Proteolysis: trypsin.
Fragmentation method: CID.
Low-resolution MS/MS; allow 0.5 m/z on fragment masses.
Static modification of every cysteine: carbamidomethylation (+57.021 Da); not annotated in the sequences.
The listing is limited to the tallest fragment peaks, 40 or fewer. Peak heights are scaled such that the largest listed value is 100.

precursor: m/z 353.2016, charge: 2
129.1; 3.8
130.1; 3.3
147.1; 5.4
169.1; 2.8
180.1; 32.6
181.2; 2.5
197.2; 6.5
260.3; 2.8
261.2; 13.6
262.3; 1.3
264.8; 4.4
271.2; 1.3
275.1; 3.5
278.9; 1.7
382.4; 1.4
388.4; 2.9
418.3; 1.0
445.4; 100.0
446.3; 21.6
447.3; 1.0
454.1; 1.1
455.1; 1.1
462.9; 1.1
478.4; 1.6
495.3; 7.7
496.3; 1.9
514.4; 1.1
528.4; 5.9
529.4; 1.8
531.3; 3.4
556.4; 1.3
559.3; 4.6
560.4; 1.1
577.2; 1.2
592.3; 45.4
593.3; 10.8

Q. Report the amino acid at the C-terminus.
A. Lysine [K].

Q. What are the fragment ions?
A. y1 +K (147.1) | y2 +L (260.3) | y4 +GA (388.4) | y5 +G (445.4) | y6 +M(ox) (592.3) | b2 +IM(ox) (261.2) | b6 (559.3) | y1-H2O (129.1) | a6 (531.3) | b6 iso1 (560.4) | y6 iso1 (593.3)

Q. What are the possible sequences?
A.
* IM(ox)GGALK [almost certain, 99%]

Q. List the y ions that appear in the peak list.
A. y1, y2, y4, y5 and y6.

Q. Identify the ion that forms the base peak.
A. The signal at m/z 445.4 corresponds to y5, namely the last 5 residues (GGALK), charge 1+.

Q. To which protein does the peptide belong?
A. Voltage-gated potassium channel (AZI87_04950, A0A162GNS9, Bdellovibrio bacteriovorus), residues 68 to 74 (shared; other genes: 2).